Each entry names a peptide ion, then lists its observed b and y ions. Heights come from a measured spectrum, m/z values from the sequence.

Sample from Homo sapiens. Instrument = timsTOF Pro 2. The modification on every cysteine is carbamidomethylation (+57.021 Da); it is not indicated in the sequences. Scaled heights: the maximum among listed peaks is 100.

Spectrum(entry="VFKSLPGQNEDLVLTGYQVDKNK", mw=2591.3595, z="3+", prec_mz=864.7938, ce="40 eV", data=[
    (247.14, 43, "b2"),
    (375.24, 67, "b3"),
    (389.25, 19, "y3"),
    (462.27, 81, "b4"),
    (486.27, 77, "b9^2+"),
    (504.28, 44, "y4"),
    (526.77, 100, "y9^2+"),
    (575.36, 79, "b5"),
    (583.31, 72, "y10^2+"),
    (603.35, 21, "y5"),
    (632.85, 58, "y11^2+"),
    (664.85, 23, "b12^2+"),
    (689.39, 86, "y12^2+"),
    (714.38, 60, "b13^2+"),
    (729.43, 35, "b7"),
    (731.40, 19, "y6"),
    (770.92, 54, "b14^2+"),
    (821.45, 44, "b15^2+"),
    (868.45, 52, "y15^2+"),
    (894.47, 72, "y7"),
    (951.49, 52, "y8"),
    (960.99, 67, "y17^2+"),
    (971.53, 55, "b9"),
    (1009.51, 81, "y18^2+"),
    (1052.54, 55, "y9"),
    (1066.06, 73, "y19^2+"),
    (1100.57, 38, "b10"),
    (1109.57, 31, "y20^2+"),
    (1165.62, 31, "y10"),
    (1166.61, 39, "b21^2+"),
    (1173.62, 21, "y21^2+"),
    (1215.60, 35, "b11"),
    (1427.75, 36, "b13")
])

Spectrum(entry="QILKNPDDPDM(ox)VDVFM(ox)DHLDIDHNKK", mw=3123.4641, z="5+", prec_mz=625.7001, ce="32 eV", data=[
    (389.25, 16, "y3"),
    (435.23, 100, "y7^2+"),
    (560.30, 41, "y9^2+"),
    (597.37, 26, "b5"),
    (617.81, 35, "y10^2+"),
    (641.34, 29, "y5"),
    (642.30, 54, "b11^2+"),
    (691.83, 34, "b12^2+"),
    (764.86, 32, "y12^2+"),
    (814.40, 51, "y13^2+"),
    (869.45, 15, "y7"),
    (871.91, 35, "y14^2+"),
    (872.42, 12, "b15^2+"),
    (921.45, 28, "y15^2+"),
    (924.48, 34, "b8"),
    (982.53, 22, "y8"),
    (994.96, 21, "y16^2+"),
    (1003.45, 39, "b17^2+"),
    (1119.59, 34, "y9"),
    (1136.56, 51, "b10"),
    (1234.62, 20, "y10")
])

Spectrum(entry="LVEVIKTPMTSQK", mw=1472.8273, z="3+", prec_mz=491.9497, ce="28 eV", data=[
    (342.20, 67, "b3"),
    (362.20, 48, "y3"),
    (460.75, 55, "y8^2+"),
    (463.25, 47, "y4"),
    (517.29, 10, "y9^2+"),
    (566.82, 59, "y10^2+"),
    (594.29, 43, "y5"),
    (631.34, 100, "y11^2+"),
    (680.88, 47, "y12^2+"),
    (691.34, 60, "y6"),
    (783.50, 18, "b7"),
    (792.39, 66, "y7"),
    (920.49, 51, "y8"),
    (1033.57, 39, "y9")
])